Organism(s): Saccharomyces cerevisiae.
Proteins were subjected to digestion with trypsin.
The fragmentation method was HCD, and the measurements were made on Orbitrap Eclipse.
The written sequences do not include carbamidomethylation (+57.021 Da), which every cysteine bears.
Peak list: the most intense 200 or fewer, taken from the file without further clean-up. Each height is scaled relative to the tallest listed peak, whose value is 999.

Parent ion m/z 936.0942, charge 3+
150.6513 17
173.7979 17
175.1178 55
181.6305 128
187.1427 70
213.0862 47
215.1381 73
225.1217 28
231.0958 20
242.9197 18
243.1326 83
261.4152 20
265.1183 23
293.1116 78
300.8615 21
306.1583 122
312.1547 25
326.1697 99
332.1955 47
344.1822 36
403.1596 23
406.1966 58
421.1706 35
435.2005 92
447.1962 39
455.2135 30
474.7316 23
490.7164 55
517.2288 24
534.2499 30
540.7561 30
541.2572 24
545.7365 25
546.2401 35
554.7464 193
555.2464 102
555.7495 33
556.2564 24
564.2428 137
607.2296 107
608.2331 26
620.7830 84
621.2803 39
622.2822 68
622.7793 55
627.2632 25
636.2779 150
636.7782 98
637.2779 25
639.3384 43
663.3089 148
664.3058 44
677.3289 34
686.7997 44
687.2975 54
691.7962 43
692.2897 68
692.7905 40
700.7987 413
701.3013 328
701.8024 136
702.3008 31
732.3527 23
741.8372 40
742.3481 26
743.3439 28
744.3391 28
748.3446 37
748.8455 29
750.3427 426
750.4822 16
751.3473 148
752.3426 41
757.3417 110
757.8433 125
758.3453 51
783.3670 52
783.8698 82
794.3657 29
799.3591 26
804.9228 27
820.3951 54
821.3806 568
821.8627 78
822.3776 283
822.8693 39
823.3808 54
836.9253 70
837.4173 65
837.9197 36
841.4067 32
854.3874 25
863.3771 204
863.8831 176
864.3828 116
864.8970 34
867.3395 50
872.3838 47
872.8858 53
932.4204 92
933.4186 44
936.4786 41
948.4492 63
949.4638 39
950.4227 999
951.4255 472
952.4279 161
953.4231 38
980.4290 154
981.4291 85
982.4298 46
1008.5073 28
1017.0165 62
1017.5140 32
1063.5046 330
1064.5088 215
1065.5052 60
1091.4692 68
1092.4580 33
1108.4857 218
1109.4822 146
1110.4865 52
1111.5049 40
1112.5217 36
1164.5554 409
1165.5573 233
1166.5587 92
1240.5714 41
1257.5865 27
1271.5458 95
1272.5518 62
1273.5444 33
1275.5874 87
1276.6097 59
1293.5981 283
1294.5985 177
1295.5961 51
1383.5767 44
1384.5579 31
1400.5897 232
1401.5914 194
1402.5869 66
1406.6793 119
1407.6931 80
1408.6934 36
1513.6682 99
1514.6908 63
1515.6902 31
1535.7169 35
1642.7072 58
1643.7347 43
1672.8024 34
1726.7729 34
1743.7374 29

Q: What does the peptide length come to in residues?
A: Peptide length = 23 residues.

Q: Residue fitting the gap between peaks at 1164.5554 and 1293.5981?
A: The difference is 129.0427, which corresponds to glutamate (E), residue mass 129.0426.

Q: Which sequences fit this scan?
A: CPPDHPYIQYELETIEASVEEMR
Conf.: confident, 99%

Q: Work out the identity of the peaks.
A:
mz,ion
950.4227,y8
821.3806,y7
951.4255,y8 M+1
750.3427,y6
700.7987,b11++
1164.5554,y10
1063.5046,y9
701.3013,b11++ M+1
822.3776,y7 M+1
1293.5981,y11
1165.5573,y10 M+1
1400.5897,b11
1108.4857,b9
1064.5088,y9 M+1
863.3771,b14-H2O++
1401.5914,b11 M+1
554.7464,b9++
1294.5985,y11 M+1
863.8831,b14-H2O++ M+1
952.4279,a8
980.4290,b8
636.2779,b10++
663.3089,y5
751.3473,y6 M+1
1109.4822,b9 M+1
564.2428,y4
701.8024,b11++ M+2
757.8433,b12++ M+1
306.1583,y2
1406.6793,y12
864.3828,b14-H2O++ M+2
757.3417,b12++
607.2296,b5
555.2464,b9++ M+1
1513.6682,b12
326.1697,int(LET-H2O)
636.7782,b10++ M+1
1271.5458,b10
435.2005,y3
1166.5587,y10 M+2
1275.5874,y11-H2O
981.4291,b8 M+1
243.1326,int(EL)
1407.6931,y12 M+1
821.8627,b13++
293.1116,int(YE)
215.1381,int(TI)
187.1427,int(TI-CO)
692.2897,b11-NH3++
1402.5869,b11 M+2
1272.5518,b10 M+1
1065.5052,y9 M+2
406.1966,int(YEL)
1642.7072,b13
175.1178,y1
490.7164,b8++
823.3808,y7 M+2
872.8858,b14++ M+1
1110.4865,b9 M+2
1295.5961,y11 M+2
758.3453,b12++ M+2
867.3395,b7
213.0862,int(PD)
872.3838,b14++
982.4298,b8 M+2
691.7962,b11-H2O++
692.7905,b11-NH3++ M+1
447.1962,int(PPDH)
953.4231,a8 M+1
1408.6934,y12 M+2
344.1822,int(LET)
1535.7169,y13
421.1706,int(QYE)
555.7495,b9++ M+2
1273.5444,b10 M+2
702.3008,b11++ M+3
794.3657,int(PYIQYE)
225.1217,int(EL-H2O)
608.2331,b5 M+1
637.2779,b10++ M+2
545.7365,b9-H2O++
556.2564,b9++ M+3
403.1596,int(QYE-H2O)
265.1183,int(YE-CO)
231.0958,int(ET)

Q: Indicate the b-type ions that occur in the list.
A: b5, b7, b8, b9, b10, b11, b12, b13 and b14.

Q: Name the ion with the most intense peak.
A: m/z: 950.4227 | Ion: y8 | Description: the last 8 residues (EASVEEMR), charge 1+

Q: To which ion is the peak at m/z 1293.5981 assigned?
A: m/z: 1293.5981 | Ion: y11 | Description: the last 11 residues (ETIEASVEEMR), charge 1+

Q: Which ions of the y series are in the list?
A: y1, y2, y3, y4, y5, y6, y7, y8, y9, y10, y11, y12 and y13.